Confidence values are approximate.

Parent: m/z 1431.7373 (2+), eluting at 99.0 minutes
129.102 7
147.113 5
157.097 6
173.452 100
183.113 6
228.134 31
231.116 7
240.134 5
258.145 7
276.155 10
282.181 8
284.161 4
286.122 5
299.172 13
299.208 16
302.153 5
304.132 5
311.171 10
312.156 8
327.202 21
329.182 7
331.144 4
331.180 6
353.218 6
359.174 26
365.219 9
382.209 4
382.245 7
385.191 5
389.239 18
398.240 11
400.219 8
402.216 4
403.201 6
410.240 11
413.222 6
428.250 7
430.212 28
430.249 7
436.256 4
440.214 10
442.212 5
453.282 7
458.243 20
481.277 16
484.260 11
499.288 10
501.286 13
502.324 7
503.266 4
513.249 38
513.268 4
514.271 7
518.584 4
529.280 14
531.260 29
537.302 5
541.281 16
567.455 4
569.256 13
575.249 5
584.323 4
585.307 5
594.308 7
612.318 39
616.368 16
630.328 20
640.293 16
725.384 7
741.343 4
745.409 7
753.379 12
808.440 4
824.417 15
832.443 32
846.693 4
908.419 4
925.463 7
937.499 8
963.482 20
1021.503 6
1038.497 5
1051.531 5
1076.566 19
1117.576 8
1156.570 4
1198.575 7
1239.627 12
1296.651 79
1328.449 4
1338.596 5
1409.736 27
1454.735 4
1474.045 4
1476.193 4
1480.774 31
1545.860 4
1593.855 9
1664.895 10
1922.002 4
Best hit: VGAVMATPVDQEALAIGYLMSENIIEK
Estimated confidence: 99%
Modifications: none | Chemical formula: C126H208N30O41S2 | Precursor error: +1.6 ppm | Matched intensity: 53% | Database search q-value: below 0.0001 | From protein: Sulfur carrier protein FdhD (fdhD, A0AA86AQS4) | Residues: 39-65 | Residues the ladder does not order: V1-G2, P8-D10, Q11-E12
Fragment assignments: {"a2": 129.102, "y1": 147.113, "b2": 157.097, "b3": 228.134, "int VM": 231.116, "y2-H2O": 258.145, "y2": 276.155, "int MAT-H2O": 286.122, "a4": 299.208, "int AVM": 302.153, "int MAT": 304.132, "int PVD": 312.156, "b4": 327.202, "int GAVM": 359.174, "y3": 389.239, "int VMAT": 403.201, "a5": 430.249, "int PVDQ": 440.214, "b5": 458.243, "a6": 501.286, "y4": 502.324, "b6": 529.280, "int PVDQE": 569.256, "b7-H2O": 612.318, "y5": 616.368, "b7": 630.328, "int PVDQEA": 640.293, "y6": 745.409, "b9-H2O": 808.440, "y7": 832.443, "y8": 963.482, "b11-H2O": 1051.531, "y9": 1076.566, "b12": 1198.575, "y10": 1239.627, "y11": 1296.651, "y12": 1409.736, "y13": 1480.774, "y14": 1593.855, "y15": 1664.895, "y17": 1922.002}

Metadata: Species in the dataset: Sulfurospirillum multivorans and Sulfurospirillum cavolei NBRC 109482. Sample conditions: material: cells; extract: crude extract, short SDS gel cleanup. The protease here was trypsin. Run on Orbitrap Fusion, fragmented with HCD.